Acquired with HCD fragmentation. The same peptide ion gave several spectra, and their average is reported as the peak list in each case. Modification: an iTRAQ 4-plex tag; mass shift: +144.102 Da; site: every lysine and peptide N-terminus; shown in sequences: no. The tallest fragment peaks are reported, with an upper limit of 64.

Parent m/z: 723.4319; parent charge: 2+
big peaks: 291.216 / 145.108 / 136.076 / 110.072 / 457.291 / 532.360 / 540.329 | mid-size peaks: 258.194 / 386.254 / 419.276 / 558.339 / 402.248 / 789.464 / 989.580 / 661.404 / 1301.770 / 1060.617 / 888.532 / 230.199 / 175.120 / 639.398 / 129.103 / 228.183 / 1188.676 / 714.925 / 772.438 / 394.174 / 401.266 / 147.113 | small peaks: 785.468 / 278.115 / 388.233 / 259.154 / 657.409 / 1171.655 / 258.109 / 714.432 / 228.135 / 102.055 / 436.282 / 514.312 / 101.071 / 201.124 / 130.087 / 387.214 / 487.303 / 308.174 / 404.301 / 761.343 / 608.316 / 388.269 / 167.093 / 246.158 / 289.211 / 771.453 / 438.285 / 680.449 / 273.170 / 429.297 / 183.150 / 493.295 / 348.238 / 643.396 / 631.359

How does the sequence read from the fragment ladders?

The 2+ precursor at m/z 723.4319 corresponds to a neutral mass of 1444.849 Da.

Series: y; read from: C-terminus; start: water plus a proton (19.018):
y1 291.216: +272.198 = K(+144.10)
y2 419.276: +128.060 = Q
y3 532.360: +113.084 = L/I
y4 661.404: +129.044 = E
y5 789.464: +128.060 = Q
y6 888.532: +99.068 = V
y7 989.580: +101.048 = T
y8 1060.617: +71.037 = A
y9 1188.676: +128.059 = Q
From: last y ion; to: whole peptide (MH+); difference: 257.18 = L/I with the terminal +144.10

b series, N-terminal end first, starting from the mass of a proton (1.007):
b1 258.194: +257.187 = L/I with the terminal +144.10
b2 386.254: +128.060 = Q
b3 457.291: +71.037 = A
b4 558.339: +101.048 = T
b5 657.409: +99.070 = V
b6 785.468: +128.059 = Q

The matching peptide is LQATVQELQK; 1444.849 Da is its calculated mass. These steps cannot tell L from I.

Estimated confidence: 99%
Ion assignments: 101.071 [imm(Q)]; 102.055 [imm(E)]; 145.108 [cleaved tag]; 201.124 [internal TV]; 228.135 [internal VQ]; 230.199 [a1]; 258.109 [internal QE]; 258.194 [b1]; 291.216 [y1]; 386.254 [b2]; 401.266 [y2-18]; 402.248 [y2-17]; 419.276 [y2]; 429.297 [a3]; 457.291 [b3]; 532.360 [y3]; 540.329 [b4-18]; 558.339 [b4]; 639.398 [b5-18]; 643.396 [y4-18]; 657.409 [b5]; 661.404 [y4]; 714.432 [precursor-18(2+)]; 714.925 [precursor-17(2+)]; 771.453 [y5-18]; 772.438 [y5-17]; 785.468 [b6]; 789.464 [y5]; 888.532 [y6]; 989.580 [y7]; 1060.617 [y8]; 1171.655 [y9-17]; 1188.676 [y9]